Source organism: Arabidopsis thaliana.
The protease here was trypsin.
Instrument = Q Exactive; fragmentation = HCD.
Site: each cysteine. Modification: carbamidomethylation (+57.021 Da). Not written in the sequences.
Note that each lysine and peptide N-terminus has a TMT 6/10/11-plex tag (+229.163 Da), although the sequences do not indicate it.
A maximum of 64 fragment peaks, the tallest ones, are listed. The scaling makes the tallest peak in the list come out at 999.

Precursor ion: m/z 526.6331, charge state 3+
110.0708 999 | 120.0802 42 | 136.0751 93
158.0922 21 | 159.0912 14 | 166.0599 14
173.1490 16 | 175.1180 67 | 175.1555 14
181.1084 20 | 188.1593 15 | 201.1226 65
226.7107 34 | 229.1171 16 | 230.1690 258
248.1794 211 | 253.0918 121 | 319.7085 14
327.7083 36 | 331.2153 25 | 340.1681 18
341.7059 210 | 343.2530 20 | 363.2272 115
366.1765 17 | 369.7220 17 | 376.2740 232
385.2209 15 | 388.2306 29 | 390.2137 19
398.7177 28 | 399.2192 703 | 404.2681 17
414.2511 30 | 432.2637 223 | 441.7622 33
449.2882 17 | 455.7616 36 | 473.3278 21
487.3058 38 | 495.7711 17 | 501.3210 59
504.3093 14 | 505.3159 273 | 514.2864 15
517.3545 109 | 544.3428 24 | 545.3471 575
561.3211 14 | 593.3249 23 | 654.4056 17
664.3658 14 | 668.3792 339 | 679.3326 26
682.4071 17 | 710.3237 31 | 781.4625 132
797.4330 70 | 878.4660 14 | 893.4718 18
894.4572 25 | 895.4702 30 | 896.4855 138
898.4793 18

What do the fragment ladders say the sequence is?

The precursor is at m/z 526.6331, its charge is 3+, and its neutral mass is 1576.877 Da.

From the C-terminus, the y series, with water plus one proton (19.018) as its origin:
y1 376.2740: +357.2562 = K(+229.16)
y2 505.3159: +129.0419 = E
y3 668.3792: +163.0633 = Y
y4 781.4625: +113.0833 = L/I
y5 896.4855: +115.0230 = D
Remaining mass between the last y ion and MH+: 681.40 = a gap that this step does not resolve

Starting from a proton (1.007), the b series reads from the N-terminus:
b1 331.2153: +330.2080 = T with the terminal +229.16
b2 432.2637: +101.0484 = T
b3 545.3471: +113.0834 = L/I
b4 682.4071: +137.0600 = H
b5 797.4330: +115.0259 = D

It matches TTLHDLYEK, which is 1576.887 Da by calculation. Telling L from I takes more than these masses.

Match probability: 0.99
Ion assignments: H immonium 110.0708, Y immonium 136.0751, internal DL-28 201.1226, internal DL 229.1171, intact tag 230.1690, internal HD 253.0918, b1 331.2153, b4^2+ 341.7059, internal LHD 366.1765, y1 376.2740, b5-18^2+ 390.2137, b5^2+ 399.2192, a2 404.2681, b2-18 414.2511, b2 432.2637, b6^2+ 455.7616, y2-18 487.3058, y2 505.3159, a3 517.3545, b3 545.3471, a4 654.4056, y3 668.3792, b4 682.4071, y4 781.4625, b5 797.4330, y5 896.4855